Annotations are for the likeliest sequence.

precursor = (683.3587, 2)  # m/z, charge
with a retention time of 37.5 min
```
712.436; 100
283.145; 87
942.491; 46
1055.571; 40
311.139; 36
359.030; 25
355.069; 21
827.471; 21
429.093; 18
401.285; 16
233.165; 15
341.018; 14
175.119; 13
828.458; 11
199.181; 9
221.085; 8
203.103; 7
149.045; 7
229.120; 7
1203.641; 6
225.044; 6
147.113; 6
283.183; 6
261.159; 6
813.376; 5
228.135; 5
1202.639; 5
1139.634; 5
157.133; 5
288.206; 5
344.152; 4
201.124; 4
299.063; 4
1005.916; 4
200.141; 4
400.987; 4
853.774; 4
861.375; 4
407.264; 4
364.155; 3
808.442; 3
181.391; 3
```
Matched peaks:
y1	175.119
y2	288.206
y3	401.285
y6	712.436
y7	827.471
y8	942.491
y9	1055.571
y10	1202.639
b2	311.139
a2	283.145
internal ID-CO	201.124
internal ID	229.120
internal FI-CO	233.165
internal FI	261.159
y10 13C	1203.641
Sequence: YFIDDPVDIIR
Confidence: near certain
Other possibilities: none in contention
Modified residues: none
Intensity explained: 67%
Cleavages seen: 8 of 10
Observed mass: 1364.703 Da
Order taken from the database: P6-D8

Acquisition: Digest: trypsin. Fragmentation type: HCD.